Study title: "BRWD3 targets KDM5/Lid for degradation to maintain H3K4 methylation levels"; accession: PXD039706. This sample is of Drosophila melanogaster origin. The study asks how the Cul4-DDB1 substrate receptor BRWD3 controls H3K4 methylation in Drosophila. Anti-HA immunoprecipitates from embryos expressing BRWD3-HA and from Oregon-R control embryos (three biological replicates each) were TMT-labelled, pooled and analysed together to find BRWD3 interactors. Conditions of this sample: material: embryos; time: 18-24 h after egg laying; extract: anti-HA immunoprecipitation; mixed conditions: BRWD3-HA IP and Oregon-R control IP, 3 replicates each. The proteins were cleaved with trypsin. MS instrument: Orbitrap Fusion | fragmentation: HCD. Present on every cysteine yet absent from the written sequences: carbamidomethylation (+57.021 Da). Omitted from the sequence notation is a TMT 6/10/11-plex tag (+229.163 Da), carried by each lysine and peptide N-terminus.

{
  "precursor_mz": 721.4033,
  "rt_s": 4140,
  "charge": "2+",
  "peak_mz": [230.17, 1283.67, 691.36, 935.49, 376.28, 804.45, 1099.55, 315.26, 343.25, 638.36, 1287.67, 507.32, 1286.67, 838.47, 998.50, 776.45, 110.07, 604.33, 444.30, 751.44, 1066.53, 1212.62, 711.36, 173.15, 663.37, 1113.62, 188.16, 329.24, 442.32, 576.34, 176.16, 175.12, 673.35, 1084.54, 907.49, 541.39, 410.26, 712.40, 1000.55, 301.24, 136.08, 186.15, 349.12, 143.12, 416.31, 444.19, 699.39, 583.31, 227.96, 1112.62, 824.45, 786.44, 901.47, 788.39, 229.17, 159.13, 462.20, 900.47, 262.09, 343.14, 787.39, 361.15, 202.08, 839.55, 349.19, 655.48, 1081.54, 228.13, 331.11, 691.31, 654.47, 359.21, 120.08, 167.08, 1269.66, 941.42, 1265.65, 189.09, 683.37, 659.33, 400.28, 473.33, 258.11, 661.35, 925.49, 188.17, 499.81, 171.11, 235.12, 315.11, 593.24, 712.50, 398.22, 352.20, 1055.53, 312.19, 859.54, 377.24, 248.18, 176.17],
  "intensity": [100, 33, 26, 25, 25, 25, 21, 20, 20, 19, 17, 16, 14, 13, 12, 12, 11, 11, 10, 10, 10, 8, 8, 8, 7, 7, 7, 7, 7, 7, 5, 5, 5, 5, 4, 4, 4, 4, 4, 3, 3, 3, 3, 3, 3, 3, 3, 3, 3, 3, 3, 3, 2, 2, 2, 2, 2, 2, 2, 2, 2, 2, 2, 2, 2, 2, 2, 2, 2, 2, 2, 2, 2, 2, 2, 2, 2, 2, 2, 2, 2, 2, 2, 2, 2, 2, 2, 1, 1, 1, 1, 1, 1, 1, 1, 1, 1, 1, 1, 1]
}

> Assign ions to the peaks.
230.17,tag ion
262.09,TC internal
315.26,a1
331.11,TCS-H2O internal
343.14,CSL-H2O internal
343.25,b1
349.12,TCS internal
361.15,CSL internal
376.28,y1
416.31,a2
444.30,b2
462.20,TCSL internal
507.32,y2
576.34,a3
604.33,b3
638.36,y3
663.37,a4
673.35,b4-H2O
691.36,b4
712.40,precursor-H2O²⁺
751.44,y4
776.45,a5
786.44,b5-H2O
804.45,b5
838.47,y5
907.49,a6
935.49,b6
998.50,y6
1066.53,b7
1081.54,y7-H2O
1099.55,y7

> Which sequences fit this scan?
LTCSLMMK, 99%

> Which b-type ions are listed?
b1, b2, b3, b4, b5, b6 and b7.

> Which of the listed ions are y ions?
y1, y2, y3, y4, y5, y6 and y7.